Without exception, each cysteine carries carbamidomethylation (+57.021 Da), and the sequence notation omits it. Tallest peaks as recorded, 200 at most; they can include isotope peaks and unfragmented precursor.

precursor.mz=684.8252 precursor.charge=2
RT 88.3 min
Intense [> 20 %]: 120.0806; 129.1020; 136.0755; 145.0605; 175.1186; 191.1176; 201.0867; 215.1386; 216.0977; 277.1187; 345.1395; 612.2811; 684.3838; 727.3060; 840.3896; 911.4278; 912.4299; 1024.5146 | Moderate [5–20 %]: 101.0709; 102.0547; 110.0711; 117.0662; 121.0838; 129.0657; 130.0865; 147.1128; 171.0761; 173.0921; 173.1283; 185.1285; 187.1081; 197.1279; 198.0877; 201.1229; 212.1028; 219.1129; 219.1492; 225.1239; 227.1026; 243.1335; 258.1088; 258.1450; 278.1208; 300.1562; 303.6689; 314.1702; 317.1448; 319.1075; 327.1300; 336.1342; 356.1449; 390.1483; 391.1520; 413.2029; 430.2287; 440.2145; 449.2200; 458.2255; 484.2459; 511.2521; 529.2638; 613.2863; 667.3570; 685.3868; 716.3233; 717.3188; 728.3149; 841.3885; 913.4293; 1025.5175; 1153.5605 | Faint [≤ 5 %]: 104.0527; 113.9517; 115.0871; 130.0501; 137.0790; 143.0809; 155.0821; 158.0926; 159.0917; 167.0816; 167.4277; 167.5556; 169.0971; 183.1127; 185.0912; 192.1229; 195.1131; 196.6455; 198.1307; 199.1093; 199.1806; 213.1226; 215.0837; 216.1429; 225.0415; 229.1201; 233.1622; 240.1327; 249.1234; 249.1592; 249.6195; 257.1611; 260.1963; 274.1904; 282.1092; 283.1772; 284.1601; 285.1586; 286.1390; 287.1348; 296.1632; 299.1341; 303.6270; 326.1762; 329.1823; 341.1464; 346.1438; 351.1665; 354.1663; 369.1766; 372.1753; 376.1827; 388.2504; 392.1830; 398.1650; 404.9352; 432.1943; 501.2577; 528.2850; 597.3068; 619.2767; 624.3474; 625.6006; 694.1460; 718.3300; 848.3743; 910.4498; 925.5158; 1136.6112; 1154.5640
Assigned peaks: none
Top candidate: no reliable match
Measured neutral mass: 1367.636 Da

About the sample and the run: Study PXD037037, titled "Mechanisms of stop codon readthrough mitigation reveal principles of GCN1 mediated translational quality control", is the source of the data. The study covers Caenorhabditis elegans and Homo sapiens. Digestion enzyme: trypsin. Instrument: Q Exactive HF, HCD.